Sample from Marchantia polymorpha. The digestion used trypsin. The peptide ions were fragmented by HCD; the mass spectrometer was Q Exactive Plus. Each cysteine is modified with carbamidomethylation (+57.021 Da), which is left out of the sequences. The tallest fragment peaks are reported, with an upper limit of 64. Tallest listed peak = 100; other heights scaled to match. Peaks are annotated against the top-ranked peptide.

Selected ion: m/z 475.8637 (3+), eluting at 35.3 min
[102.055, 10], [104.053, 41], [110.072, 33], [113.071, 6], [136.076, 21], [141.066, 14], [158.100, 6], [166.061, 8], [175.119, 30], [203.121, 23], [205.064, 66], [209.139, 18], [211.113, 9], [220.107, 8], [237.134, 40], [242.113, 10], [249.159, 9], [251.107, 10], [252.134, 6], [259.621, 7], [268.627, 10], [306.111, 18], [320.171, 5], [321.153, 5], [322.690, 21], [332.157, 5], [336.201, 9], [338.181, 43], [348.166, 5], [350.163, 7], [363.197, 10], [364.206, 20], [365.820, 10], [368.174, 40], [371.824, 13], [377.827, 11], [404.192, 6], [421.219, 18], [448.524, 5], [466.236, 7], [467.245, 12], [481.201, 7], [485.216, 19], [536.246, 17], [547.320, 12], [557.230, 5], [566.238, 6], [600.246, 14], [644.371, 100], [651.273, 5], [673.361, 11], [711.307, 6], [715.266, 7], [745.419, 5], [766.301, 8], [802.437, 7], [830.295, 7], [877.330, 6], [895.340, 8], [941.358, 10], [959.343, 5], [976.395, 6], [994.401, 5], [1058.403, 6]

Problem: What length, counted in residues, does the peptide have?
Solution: 11 residues.

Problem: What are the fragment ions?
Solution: 175.119: y1; 338.181: y2; 485.216: y3; 600.246: y4; 715.266: y5; 830.295: y6; 959.343: y7; 1058.403: y8; 368.174: b3; 467.245: b4; 711.307: b6; 941.358: b8; 320.171: y2-H2O; 321.153: y2-NH3; 421.219: y3-CH4SO; 536.246: y4-CH4SO; 651.273: y5-CH4SO; 766.301: y6-CH4SO; 895.340: y7-CH4SO; 994.401: y8-CH4SO; 350.163: b3-H2O; 203.121: a2; 336.201: internal VHV; 481.201: internal HVED; 102.055: imm. E; 104.053: imm. M; 110.072: imm. H; 136.076: imm. Y

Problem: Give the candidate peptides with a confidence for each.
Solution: {"MVHVEDDDM[Oxidation]YR": "high, 99%"}